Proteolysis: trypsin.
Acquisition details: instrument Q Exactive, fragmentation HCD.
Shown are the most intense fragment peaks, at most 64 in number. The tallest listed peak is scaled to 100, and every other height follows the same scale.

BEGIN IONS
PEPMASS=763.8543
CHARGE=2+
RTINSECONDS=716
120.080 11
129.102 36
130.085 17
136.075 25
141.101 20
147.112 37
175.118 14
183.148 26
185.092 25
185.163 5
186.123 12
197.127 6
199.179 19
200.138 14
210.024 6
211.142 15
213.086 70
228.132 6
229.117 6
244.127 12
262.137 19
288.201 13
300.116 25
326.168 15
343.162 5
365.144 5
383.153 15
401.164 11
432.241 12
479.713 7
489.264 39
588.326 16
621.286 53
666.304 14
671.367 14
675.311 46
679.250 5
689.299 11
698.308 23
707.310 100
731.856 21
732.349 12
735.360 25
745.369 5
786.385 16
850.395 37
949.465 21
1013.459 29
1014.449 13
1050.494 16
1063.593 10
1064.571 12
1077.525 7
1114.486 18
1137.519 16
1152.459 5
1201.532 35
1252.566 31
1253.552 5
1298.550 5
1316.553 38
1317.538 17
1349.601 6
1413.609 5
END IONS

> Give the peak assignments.
147.112 is y1 +K | 262.137 is y2 +D | 432.241 is y4 +GL | 489.264 is y5 +G | 588.326 is y6 +V | 735.360 is y7 +M(ox) | 850.395 is y8 +D | 1013.459 is y9 +Y | 1114.486 is y10 +T | 1201.532 is y11 +S | 1316.553 is y12 +D | 1413.609 is y13 +P | 707.310 is y13 2+ | 211.142 is b2 +IP | 326.168 is b3 +D | 129.102 is y1-H2O | 130.085 is y1-NH3 | 244.127 is y2-H2O | 671.367 is y7-CH4SO | 1252.566 is y12-CH4SO | 1298.550 is y12-H2O | 675.311 is y13-CH4SO 2+ | 698.308 is y13-H2O 2+ | 183.148 is a2 | 731.856 is parent-CH4SO 2+ | 185.092 is int(PD-CO) | 213.086 is int(PD) | 228.132 is int(GGL) | 229.117 is int(LD) | 300.116 is int(PDS) | 401.164 is int(PDST) | 679.250 is int(PDSTYD) | 136.075 is imm Y

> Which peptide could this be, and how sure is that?
IPDSTYDM(ox)VGGLDK (near certain, 99%)

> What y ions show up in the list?
y1, y2, y4, y5, y6, y7, y8, y9, y10, y11, y12 and y13.

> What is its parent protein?
26S proteasome regulatory subunit 8 (psmC5, P34124, Dictyostelium discoideum), residues 139 to 152.

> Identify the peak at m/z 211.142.
The ion observed at m/z 211.142 is b2. It represents the first 2 residues (IP), charge 1+.